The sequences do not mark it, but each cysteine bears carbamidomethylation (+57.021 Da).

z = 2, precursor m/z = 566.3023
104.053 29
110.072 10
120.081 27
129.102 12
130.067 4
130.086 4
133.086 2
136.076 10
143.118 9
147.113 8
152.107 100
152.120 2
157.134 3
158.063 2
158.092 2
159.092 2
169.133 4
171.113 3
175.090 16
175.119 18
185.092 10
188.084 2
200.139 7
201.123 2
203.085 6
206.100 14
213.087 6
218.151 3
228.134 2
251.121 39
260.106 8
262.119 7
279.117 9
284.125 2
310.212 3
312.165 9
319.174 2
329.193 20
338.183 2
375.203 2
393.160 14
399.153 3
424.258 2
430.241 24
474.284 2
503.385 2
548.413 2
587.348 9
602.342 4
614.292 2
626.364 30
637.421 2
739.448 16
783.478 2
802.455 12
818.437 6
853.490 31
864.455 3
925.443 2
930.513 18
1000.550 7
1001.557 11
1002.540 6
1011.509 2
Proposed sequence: MFNLK(cr)TPGR
Estimated confidence: very strong
Molecular formula: C51H82N14O13S
Monoisotopic mass: 1130.5907 Da
Mass error: -0.5 ppm
Bonds covered: 7 of 8
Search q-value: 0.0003
From protein: PTS system N-acetylglucosamine-specific EIICBA component (nagE, P09323)
Neutral mass: 1130.590 Da
Order not fixed by the main ion series: P7-G8
Marked peaks: 104.053 [M immonium], 120.081 [F immonium], 158.092 [y1-NH3], 175.119 [y1], 200.139 [internal-NL-CO], 228.134 [internal-NL], 251.121 [a2], 262.119 [internal-FN], 279.117 [b2], 310.212 [internal-LK(cr)], 312.165 [y3-NH3], 329.193 [y3], 375.203 [internal-FNL], 393.160 [b3], 424.258 [internal-NLK(cr)], 430.241 [y4], 626.364 [y5], 739.448 [y6], 853.490 [y7], 1000.550 [y8]

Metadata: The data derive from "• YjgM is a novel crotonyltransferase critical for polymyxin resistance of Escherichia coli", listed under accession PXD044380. In terms of species, the sample is from Escherichia coli. Sample details: material: whole-cell protein; genotype: wild type; extract: crotonyl-lysine peptide enrichment. Proteins were proteolysed with trypsin. Measured on Q Exactive (HCD).